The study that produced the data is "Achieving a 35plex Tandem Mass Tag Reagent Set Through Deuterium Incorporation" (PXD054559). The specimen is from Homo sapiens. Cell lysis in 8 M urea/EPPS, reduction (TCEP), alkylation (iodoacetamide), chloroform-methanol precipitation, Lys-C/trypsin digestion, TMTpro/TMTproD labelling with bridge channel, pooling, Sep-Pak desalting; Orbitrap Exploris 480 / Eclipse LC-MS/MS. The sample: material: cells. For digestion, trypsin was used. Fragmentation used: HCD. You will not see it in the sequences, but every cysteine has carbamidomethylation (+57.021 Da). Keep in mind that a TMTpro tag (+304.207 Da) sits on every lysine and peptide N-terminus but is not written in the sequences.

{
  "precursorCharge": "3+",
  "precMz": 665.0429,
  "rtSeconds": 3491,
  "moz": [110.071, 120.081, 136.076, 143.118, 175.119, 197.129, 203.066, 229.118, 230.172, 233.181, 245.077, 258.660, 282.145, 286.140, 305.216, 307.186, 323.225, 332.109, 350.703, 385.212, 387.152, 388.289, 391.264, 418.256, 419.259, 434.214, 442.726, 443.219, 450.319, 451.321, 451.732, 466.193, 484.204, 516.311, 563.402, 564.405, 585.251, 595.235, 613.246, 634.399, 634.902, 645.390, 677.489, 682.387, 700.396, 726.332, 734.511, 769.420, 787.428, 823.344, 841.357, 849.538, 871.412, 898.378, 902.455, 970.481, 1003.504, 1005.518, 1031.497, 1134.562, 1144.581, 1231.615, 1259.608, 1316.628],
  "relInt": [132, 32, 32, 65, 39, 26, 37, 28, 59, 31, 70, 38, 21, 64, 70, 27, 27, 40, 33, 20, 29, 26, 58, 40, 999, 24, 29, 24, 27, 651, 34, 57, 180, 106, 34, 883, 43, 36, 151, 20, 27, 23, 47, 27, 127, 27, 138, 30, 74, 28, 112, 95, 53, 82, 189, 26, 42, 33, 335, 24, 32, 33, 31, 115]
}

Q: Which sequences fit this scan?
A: NPPSSDELDGIIK
Confidence: 99%

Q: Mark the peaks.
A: b1+ (419.259); y2+ (564.405); y1+ (451.321); b7+ (1031.497); b6+ (902.455); internal PPSSD (484.204); internal PPSSDE (613.246); y4+ (734.511); b4+ (700.396); b10+ (1316.628); b2+ (516.311); y5+ (849.538); b5+ (787.428); whole tag (305.216); internal DE (245.077); internal LDG (286.140); a1+ (391.264); y3+ (677.489); a7+ (1003.504); internal SDE (332.109); internal SD (203.066); a9+ (1231.615); b8+ (1144.581); b9+ (1259.608); b5-H2O+ (769.420); internal PSSD (387.152); internal LD (229.118); b4-H2O+ (682.387); internal PPS (282.145)

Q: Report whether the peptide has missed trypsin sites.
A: None.

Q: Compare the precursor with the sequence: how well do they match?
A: The error is +2.2 ppm relative to the theoretical m/z of 665.0414.

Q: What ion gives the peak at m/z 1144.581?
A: m/z 1144.581 = b8+; the first 8 residues (NPPSSDEL), charge 1+.